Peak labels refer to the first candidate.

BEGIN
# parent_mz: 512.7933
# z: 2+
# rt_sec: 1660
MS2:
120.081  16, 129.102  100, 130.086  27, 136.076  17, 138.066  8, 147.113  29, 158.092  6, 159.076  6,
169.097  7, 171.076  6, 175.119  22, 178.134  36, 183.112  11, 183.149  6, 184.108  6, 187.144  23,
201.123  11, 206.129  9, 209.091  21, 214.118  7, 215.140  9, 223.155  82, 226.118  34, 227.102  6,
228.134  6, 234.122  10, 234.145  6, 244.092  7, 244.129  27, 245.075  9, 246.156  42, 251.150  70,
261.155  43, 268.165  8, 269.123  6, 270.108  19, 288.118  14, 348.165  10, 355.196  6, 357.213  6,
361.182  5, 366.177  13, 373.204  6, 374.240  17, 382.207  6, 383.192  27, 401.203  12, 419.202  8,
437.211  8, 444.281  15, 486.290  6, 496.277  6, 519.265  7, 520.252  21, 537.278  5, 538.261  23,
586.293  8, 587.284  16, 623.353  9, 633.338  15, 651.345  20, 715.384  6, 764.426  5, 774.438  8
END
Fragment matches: 129.102 y1-H2O | 223.155 a2 | 251.150 b2 | 261.155 y2 | 147.113 y1 | 130.086 y1-NH3 | 244.129 y2-NH3 | 651.345 b6 | 374.240 y3 | 633.338 b6-H2O | 366.177 b3 | 401.203 int DALT | 348.165 b3-H2O | 623.353 a6 | 774.438 y7 | 419.202 b4-H2O | 437.211 b4 | 357.213 y3-NH3 | 764.426 b7
Suggested sequence: IHDALTLNK
Reliability: 0.50
Other contenders: IHDALLTNK (prob. 0.20)
Precursor neutral mass: 1023.572 Da

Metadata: Species in the dataset: Candida albicans and Proteus mirabilis HI4320. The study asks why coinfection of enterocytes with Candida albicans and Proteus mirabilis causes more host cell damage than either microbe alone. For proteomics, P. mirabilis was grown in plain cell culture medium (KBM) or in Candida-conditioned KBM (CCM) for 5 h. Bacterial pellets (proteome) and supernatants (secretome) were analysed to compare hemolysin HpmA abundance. Experimental condition: strain: HI4320; medium: KBM cell culture medium; treatment: none (unconditioned medium); time: 5 h. The protease used was trypsin. Acquired on Q Exactive HF.